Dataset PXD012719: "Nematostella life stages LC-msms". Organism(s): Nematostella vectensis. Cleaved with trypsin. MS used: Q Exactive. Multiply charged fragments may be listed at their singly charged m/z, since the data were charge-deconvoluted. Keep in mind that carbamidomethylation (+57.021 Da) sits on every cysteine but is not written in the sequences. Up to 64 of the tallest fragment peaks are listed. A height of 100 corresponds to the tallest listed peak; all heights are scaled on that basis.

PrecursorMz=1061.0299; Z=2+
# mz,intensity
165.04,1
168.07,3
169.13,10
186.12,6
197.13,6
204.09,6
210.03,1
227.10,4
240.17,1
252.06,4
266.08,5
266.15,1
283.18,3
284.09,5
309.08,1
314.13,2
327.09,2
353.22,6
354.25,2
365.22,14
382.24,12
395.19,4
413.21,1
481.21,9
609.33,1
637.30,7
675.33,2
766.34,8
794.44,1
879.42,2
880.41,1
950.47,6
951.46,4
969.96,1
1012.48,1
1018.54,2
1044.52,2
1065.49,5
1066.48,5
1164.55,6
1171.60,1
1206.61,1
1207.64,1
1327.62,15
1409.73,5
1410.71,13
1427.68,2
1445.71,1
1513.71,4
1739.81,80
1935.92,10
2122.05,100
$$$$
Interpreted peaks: 481.21 -> y4; 637.30 -> y6 +GV; 766.34 -> y7 +E; 879.42 -> y8 +I; 950.47 -> y9 +A; 1065.49 -> y10 +D; 1164.55 -> y11 +V; 1327.62 -> y12 +Y; 1513.71 -> y14 +SV; 1739.81 -> y16 +PE; 1935.92 -> y18 +PV; 186.12 -> b2 +GK; 283.18 -> b3 +P; 382.24 -> b4 +V; 794.44 -> b8; 1171.60 -> b11 +YVD; 266.15 -> b3-17; 365.22 -> b4-17; 354.25 -> a4; 169.13 -> PV-28 internal; 197.13 -> PV internal; 227.10 -> PE internal; 314.13 -> PES internal; 609.33 -> PVPESV internal; 675.33 -> PESVYV internal
Putative peptide: GKPVPESVYVDAIEGVCSSK
Match confidence: 99%
PTMs: only the fixed ones
Elemental formula: C92H149N23O32S
Calculated mass: 2120.0460 Da
Error: -0.3 ppm
Explained intensity: 55%
Bond coverage: 12 of 19
Organism: Nematostella vectensis
Neutral mass: 2120.045 Da
Order taken from the database: G1-K2, P5-E6, S7-V8, G15-V16, C17-K20